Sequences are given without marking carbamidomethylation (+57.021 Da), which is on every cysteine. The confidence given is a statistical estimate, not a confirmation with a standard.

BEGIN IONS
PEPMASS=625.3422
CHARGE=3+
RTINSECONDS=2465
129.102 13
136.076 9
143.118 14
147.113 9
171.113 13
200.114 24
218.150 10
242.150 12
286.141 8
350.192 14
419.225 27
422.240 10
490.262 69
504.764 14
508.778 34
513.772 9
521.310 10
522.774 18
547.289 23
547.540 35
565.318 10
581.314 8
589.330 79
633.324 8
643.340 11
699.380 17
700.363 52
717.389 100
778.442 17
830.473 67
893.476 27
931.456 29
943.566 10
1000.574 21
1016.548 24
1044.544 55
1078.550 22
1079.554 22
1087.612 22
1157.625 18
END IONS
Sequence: (carb)-RKPSSSTSGLIQVASNAK, probability 99%
Elemental formula: C77H136N26O28; Error: +1.6 ppm; Explained intensity: 74%; Bond coverage: 11 of 17; Taxon: Homo sapiens; Measured neutral mass: 1873.005 Da
Ion assignments:
- 717.389: y7
- 589.330: y6
- 490.262: y5
- 830.473: y8
- 1044.544: b10
- 700.363: y7-NH3
- 931.456: b9
- 419.225: y4
- 200.114: b1
- 1016.548: a10
- 1087.612: y11
- 1000.574: y10
- 1157.625: b11
- 522.774: b10^2+
- 699.380: y7-H2O
- 143.118: internal GL-CO
- 350.192: y7-H2O^2+
- 171.113: internal GL
- 129.102: y1-H2O
- 242.150: internal IQ
- 943.566: y9
- 218.150: y2
- 147.113: y1
- 513.772: b10-H2O^2+
- 581.314: b5-H2O

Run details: Taxon: Homo sapiens. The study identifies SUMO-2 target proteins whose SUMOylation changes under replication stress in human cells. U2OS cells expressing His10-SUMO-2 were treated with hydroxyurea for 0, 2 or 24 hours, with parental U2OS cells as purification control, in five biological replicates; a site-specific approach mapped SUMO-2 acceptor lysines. Recorded for this sample: strain: U2OS; treatment: hydroxyurea; time: 2 h; extract: His10-SUMO-2 conjugate purification (denaturing). Proteolysis: trypsin. Spectra were acquired by HCD fragmentation.